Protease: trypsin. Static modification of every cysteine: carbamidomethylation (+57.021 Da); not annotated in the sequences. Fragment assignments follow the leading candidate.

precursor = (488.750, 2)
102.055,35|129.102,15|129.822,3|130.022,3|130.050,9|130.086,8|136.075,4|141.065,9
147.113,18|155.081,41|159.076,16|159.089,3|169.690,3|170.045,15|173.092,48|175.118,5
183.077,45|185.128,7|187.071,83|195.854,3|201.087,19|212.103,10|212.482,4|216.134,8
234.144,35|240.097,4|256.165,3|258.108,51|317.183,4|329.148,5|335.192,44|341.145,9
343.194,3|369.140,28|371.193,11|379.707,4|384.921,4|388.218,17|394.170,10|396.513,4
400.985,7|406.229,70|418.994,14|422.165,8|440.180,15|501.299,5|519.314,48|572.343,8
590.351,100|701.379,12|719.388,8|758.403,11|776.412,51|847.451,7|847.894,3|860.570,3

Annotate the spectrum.
147.113: y1
234.144: y2
335.192: y3
406.229: y4
519.314: y5
590.351: y6
719.388: y7
776.412: y8
847.451: y9
201.087: b2
258.108: b3
129.102: y1-H2O
130.086: y1-NH3
216.134: y2-H2O
317.183: y3-H2O
388.218: y4-H2O
501.299: y5-H2O
572.343: y6-H2O
701.379: y7-H2O
758.403: y8-H2O
379.707: y8-H2O(2+)
183.077: b2-H2O
240.097: b3-H2O
369.140: b4-H2O
440.180: b5-H2O
102.055: a1
173.092: a2
159.076: int(GE-CO)
185.128: int(AL)
187.071: int(GE)
256.165: int(ALA)
371.193: int(GEAL)

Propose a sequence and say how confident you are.
EAGEALATSK
Match confidence: 0.99
Close rivals: none in contention

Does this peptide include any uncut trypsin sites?
No.

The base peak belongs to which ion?
What appears at m/z 590.351 is y6, namely the last 6 residues (ALATSK), charge 1+.